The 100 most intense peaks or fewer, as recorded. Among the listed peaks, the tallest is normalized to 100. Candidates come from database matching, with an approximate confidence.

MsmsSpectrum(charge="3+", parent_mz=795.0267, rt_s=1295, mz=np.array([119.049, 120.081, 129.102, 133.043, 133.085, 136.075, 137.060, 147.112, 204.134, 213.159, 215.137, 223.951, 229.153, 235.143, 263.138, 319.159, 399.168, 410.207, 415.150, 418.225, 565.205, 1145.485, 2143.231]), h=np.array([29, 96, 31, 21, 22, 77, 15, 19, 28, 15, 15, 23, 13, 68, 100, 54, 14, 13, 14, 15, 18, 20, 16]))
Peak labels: 147.112 (y1); 204.134 (y2); 319.159 (y3); 418.225 (y4); 1145.485 (y10); 263.138 (b2); 410.207 (b3); 129.102 (y1-H2O); 235.143 (a2); 120.081 (F immonium); 133.043 (C(cam) immonium); 136.075 (Y immonium)
Matches:
- YVFPLDEM[+15.9949]GAVC[+57.0215]GFEAYVN[+0.9840]GK, probability 0.90
Formula: C108H155N23O34S2; Monoisotopic mass: 2382.0548 Da; Precursor mass error: +1.4 ppm; Intensity explained: 74%; Bonds covered: 7 of 20; Protein match: Poly [ADP-ribose] polymerase (DDB_G0286613, Q54LJ4); Protein positions: 810-830

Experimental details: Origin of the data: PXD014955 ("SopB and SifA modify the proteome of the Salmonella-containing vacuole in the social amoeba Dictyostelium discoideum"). Species in the dataset: Dictyostelium discoideum and Salmonella enterica subsp. enterica serovar Typhimurium str. 14028S. Sample details: fraction: gel slice 2. The digest was prepared with trypsin. The spectra come from Q Exactive, and fragmentation was by HCD.